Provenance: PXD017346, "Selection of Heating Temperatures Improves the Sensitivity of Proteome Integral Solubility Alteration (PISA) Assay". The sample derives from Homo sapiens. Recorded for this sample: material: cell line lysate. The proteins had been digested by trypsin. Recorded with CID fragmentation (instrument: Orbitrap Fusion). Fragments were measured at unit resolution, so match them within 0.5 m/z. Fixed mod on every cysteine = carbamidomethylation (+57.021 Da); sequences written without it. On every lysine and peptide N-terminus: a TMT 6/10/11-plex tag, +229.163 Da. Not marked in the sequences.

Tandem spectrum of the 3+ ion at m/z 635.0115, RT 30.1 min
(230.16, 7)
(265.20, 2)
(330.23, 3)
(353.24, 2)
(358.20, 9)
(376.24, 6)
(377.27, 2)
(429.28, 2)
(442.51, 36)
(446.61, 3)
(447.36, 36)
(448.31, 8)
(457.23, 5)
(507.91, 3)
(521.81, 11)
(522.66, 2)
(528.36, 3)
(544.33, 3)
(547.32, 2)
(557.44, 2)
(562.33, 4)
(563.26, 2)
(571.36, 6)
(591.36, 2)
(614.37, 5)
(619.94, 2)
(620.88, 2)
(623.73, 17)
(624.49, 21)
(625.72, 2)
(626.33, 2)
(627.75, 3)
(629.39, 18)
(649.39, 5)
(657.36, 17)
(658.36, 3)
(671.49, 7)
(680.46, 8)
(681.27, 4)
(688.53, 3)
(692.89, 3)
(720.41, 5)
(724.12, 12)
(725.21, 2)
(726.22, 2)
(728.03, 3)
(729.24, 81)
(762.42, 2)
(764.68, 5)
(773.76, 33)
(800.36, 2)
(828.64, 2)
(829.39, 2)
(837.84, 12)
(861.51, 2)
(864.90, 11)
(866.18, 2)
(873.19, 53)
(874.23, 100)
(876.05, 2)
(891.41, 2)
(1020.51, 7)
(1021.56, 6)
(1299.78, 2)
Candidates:
  QVAEAYEVLSDAK plus a sodium ion in place of a proton (+21.982 Da), site not determined, 90%
Identified fragments:
a1: 330.23
b1: 358.20
y1: 376.24
y1+i: 377.27
y2: 447.36
y2+i: 448.31
b2: 457.23
b7²⁺: 521.81
b3: 528.36
y3-H2O: 544.33
y3: 562.33
b8²⁺: 571.36
y9²⁺: 623.73
b9²⁺: 627.75
y4: 649.39
b4: 657.36
b4+i: 658.36
b10²⁺: 671.49
y10²⁺: 688.53
y11²⁺: 724.12
b11²⁺: 729.24
y5: 762.42
y12²⁺: 773.76
y6: 861.51
b6: 891.41